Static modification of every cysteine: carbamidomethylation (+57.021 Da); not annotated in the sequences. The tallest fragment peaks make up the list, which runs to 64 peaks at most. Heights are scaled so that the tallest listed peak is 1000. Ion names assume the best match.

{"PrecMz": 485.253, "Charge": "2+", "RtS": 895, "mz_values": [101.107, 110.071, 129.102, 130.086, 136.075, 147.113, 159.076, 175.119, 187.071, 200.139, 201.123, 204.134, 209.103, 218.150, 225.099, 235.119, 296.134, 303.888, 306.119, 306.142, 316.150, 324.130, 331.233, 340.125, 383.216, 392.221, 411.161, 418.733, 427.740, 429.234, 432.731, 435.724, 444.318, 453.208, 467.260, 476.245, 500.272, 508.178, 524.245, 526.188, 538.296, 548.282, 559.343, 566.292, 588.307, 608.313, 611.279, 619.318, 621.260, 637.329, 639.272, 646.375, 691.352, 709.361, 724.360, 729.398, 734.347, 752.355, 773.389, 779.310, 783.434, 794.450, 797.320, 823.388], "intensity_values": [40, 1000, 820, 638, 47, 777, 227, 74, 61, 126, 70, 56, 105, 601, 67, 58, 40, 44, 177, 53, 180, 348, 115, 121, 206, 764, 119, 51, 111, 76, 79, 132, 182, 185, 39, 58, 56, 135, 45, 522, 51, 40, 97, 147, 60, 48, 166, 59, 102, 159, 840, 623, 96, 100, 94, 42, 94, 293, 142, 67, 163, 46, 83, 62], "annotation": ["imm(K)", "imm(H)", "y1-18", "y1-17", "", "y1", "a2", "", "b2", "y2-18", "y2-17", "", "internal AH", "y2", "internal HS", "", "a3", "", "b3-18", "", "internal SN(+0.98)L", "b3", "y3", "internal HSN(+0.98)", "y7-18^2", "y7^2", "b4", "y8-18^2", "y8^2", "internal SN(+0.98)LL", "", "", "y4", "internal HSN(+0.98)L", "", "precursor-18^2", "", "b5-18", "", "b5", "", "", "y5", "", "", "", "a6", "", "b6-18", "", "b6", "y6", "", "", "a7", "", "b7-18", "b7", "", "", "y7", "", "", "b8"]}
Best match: DAHSN(+0.98)LLAK (99%)
Bonds covered: 8 of 8
From protein: Protein NipSnap homolog 2 (NIPSNAP2, O75323)
Position in protein: 59-67
Organism: Homo sapiens
Observed mass: 968.491 Da

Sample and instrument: In terms of species, the sample is from Homo sapiens. Recorded for this sample: material: right atrium biopsy; clinical group: mitral valve regurgitation; fraction: 2. The peptides result from digestion with trypsin. Note that the data were acquired on Q Exactive with HCD fragmentation.